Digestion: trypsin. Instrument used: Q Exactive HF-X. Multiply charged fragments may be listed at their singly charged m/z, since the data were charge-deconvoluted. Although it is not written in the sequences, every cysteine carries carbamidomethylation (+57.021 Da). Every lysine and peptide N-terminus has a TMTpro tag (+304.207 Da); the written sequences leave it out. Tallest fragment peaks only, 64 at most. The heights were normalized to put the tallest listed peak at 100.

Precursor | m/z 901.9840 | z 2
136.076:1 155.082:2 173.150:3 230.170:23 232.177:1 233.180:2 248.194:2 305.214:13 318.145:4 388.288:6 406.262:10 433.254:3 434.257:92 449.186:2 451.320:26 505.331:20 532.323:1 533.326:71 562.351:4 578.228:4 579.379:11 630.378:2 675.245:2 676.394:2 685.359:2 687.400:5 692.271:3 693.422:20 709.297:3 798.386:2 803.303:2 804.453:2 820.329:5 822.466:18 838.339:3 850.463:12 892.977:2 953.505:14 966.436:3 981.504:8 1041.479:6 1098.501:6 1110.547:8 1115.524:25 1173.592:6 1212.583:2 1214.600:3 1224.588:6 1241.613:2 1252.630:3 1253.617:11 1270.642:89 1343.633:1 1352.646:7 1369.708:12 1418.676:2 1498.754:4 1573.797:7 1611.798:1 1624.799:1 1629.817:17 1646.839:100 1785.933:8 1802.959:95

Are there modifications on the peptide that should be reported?
None to report.

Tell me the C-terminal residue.
It is lysine (K).

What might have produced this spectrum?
{"EVPGYMENQK": "99%"}

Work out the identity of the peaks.
136.08: imm(Y)
155.08: internal PG
305.21: tag ion
318.15: internal PGY
406.26: a1
434.26: b1
449.19: internal PGYM
451.32: y1
505.33: a2
533.33: b2
562.35: y2-NH3
578.23: internal PGYME
579.38: y2
630.38: b3
676.39: y3-NH3
685.36: y9(2+)
687.40: b4
692.27: internal PGYMEN
693.42: y3
804.45: y4-H2O
822.47: y4
850.46: b5
892.98: parent-H2O(2+)
953.51: y5
981.50: b6
1110.55: b7
1173.59: y7
1224.59: b8
1252.63: y8-H2O
1253.62: y8-NH3
1270.64: y8
1352.65: b9
1369.71: y9
1802.96: parent

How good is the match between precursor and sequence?
We calculate m/z 901.9838, so the error is +0.3 ppm.

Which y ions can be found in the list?
y1, y2, y3, y4, y5, y7, y8 and y9.

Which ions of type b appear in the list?
b1, b2, b3, b4, b5, b6, b7, b8 and b9.